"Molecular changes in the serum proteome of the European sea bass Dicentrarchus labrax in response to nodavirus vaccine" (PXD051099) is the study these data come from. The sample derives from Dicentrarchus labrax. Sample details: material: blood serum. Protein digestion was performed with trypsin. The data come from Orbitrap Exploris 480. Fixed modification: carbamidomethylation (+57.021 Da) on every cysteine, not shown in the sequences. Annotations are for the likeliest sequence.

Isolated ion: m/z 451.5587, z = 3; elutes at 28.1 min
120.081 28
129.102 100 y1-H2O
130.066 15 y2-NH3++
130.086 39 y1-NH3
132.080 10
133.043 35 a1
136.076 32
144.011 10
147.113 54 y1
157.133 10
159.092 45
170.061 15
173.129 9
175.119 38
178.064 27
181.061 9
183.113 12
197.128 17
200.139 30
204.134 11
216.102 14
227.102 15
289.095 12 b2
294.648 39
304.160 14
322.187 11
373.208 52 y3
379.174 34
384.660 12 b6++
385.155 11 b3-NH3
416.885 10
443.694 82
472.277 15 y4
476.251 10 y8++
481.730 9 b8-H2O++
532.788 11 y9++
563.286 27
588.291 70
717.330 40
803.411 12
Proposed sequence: CQLNDHIVPEK
Confidence in the match: 0.99
Competing matches: none close
Modified residues: only the fixed ones | Elemental formula: C57H93N17O19S | Precursor mass error: -0.9 ppm | Intensity explained: 36% | Source protein: Cystatin kininogen-type domain-containing protein (kng1, A0A8P4KQN8) | Taxon: Dicentrarchus labrax | Measured neutral mass: 1351.654 Da | Specificity: one end was not made by the enzyme | Stretches of unproven order: C1-Q2, N4-H6, P9-E10